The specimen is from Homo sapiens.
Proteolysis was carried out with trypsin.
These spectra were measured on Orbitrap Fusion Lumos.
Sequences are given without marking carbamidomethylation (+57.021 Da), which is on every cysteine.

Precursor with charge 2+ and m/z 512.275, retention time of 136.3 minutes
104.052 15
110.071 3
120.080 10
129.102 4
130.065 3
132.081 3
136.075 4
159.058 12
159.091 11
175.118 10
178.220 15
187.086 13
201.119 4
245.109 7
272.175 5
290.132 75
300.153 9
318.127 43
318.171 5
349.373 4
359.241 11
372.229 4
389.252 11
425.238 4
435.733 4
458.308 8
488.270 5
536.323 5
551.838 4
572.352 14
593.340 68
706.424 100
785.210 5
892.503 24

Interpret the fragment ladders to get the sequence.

Neutral mass 1022.535 Da (precursor m/z 512.275, 2+).

y ladder as read from the C-terminus, with water plus a proton (19.018) as the base:
y1 175.118: +156.100 = R
y3 389.252: +214.134 = a gap that fits L/I + T (order open)
y4 536.323: +147.071 = F
y5 593.340: +57.017 = G
y6 706.424: +113.084 = L/I
y7 892.503: +186.079 = W
MH+ - last y ion: 131.04 = M

These singly charged ions give only part of the sequence: MWLGF[gap 214.134]R. I and L are not distinguished.

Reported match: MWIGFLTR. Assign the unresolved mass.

LT accounts for the 214.134 gap (calc. 214.132).
Its calculated mass is 1022.537 Da, and the precursor gives 1022.535.

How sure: confident, 99%
Interpreted peaks:
- immonium M, 104.052
- immonium F, 120.080
- immonium W, 159.091
- y1, 175.118
- a2, 290.132
- b2, 318.127
- y3, 389.252
- y4, 536.323
- y5, 593.340
- y6, 706.424
- y7, 892.503